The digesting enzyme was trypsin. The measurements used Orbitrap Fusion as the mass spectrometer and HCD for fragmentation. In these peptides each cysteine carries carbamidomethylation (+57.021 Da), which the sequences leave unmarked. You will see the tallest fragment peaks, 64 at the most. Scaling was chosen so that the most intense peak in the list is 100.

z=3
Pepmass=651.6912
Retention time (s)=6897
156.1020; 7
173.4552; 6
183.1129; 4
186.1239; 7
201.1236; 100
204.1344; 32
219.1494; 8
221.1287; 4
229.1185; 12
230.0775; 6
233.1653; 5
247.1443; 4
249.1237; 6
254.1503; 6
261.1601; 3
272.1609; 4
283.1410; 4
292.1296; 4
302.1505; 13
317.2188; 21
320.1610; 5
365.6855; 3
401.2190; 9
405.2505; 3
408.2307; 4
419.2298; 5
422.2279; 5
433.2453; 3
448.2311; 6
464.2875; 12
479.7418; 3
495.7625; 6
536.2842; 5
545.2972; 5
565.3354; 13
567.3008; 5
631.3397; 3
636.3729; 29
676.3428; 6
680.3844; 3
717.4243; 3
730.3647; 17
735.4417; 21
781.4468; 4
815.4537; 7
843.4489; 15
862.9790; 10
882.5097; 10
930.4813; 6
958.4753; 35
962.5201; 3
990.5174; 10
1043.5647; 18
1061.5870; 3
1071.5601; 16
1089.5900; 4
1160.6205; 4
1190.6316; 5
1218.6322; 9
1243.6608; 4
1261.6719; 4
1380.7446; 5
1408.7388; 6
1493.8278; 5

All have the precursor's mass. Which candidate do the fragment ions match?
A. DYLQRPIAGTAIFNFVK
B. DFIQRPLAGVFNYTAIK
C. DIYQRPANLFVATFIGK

C.

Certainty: near certain
Ions assigned: 186.1239 [y2-H2O] | 201.1236 [a2] | 204.1344 [y2] | 219.1494 [int FV-CO] | 221.1287 [int TF-CO] | 229.1185 [b2] | 233.1653 [int LF-CO] | 247.1443 [int FV] | 249.1237 [int TF] | 254.1503 [int VAT-H2O] | 261.1601 [int LF] | 272.1609 [int VAT] | 283.1410 [int PAN] | 292.1296 [int YQ] | 302.1505 [int ATF-H2O] | 317.2188 [y3] | 320.1610 [int ATF] | 419.2298 [int FVAT] | 433.2453 [y8-NH3(2+)] | 448.2311 [int YQR] | 464.2875 [y4] | 479.7418 [b8(2+)] | 536.2842 [b9(2+)] | 565.3354 [y5] | 636.3729 [y6] | 676.3428 [b5] | 717.4243 [y13(2+)] | 735.4417 [y7] | 781.4468 [y14(2+)] | 862.9790 [y15(2+)] | 882.5097 [y8] | 930.4813 [a8] | 958.4753 [b8] | 1043.5647 [a9] | 1071.5601 [b9] | 1190.6316 [a10] | 1218.6322 [b10]